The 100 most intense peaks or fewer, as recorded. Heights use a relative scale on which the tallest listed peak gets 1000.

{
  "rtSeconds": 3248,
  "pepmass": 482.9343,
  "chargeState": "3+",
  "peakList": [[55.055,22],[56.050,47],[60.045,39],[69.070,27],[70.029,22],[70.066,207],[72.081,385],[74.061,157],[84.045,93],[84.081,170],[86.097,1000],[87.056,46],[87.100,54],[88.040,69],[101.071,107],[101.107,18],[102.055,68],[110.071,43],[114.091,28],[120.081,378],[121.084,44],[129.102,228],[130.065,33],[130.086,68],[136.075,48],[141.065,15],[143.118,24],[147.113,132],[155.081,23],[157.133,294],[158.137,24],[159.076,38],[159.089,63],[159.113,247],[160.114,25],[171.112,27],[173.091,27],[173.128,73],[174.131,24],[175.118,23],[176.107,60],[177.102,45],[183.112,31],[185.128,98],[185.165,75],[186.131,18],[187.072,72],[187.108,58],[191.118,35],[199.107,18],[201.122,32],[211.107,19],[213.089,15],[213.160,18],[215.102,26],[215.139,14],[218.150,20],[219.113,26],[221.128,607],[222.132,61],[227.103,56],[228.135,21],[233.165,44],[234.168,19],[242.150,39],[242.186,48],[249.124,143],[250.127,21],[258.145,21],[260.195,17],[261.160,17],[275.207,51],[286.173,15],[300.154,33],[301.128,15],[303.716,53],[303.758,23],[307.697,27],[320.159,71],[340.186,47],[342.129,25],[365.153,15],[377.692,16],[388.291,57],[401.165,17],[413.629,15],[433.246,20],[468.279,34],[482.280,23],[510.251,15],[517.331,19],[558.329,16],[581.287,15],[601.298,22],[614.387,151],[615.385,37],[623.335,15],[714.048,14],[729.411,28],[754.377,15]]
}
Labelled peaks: 147.113 (y1); 74.061 (y1++); 275.207 (y2); 388.291 (y3); 517.331 (y4); 614.387 (y5); 307.697 (y5++); 729.411 (y6); 249.124 (b2); 320.159 (b3); 433.246 (b4); 129.102 (y1-H2O); 130.086 (y1-NH3); 601.298 (b6-H2O); 221.128 (a2); 143.118 (int(LG-CO)); 157.133 (int(AL-CO)); 159.076 (int(GE-CO)); 171.112 (int(LG)); 185.128 (int(AL)); 187.072 (int(GE)); 187.108 (int(VD-CO)); 191.118 (int(FA-CO)); 199.107 (int(PE-CO)); 213.089 (int(DP)); 215.102 (int(VD)); 219.113 (int(FA)); 227.103 (int(PE)); 242.150 (int(ALG)); 242.186 (int(LK)); 300.154 (int(LGE)); 340.186 (int(PEL)); 342.129 (int(DPE)); 401.165 (int(GEVD)); 468.279 (int(PELK)); 70.066 (P immonium); 72.081 (V immonium); 84.045 (E-H2O immonium); 84.081 (K-NH3 immonium); 86.097 (L/I immonium); 88.040 (D immonium); 101.107 (K immonium); 102.055 (E immonium); 120.081 (F immonium); 87.100 (L/I immonium iso1); 121.084 (F immonium iso1); 158.137 (int(AL-CO) iso1); 186.131 (int(AL) iso1); 222.132 (a2 iso1); 250.127 (b2 iso1); 615.385 (y5 iso1)
Call: TFALGEVDPELKK 0.99
Calculated monoisotopic mass: 1445.7766 Da
Order not fixed by the main ion series: T1-F2, G5-V7

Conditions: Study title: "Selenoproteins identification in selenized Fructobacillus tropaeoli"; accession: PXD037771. Organism(s): Fructobacillus tropaeoli. Sample conditions: strain: CRL 2034; material: cell-free extract; medium: MRSf; time: 24 h growth; extract: size-exclusion chromatography selenium peak fraction, trypsin digest. Cleaved with trypsin. MS instrument: Q Exactive HF | fragmentation: HCD.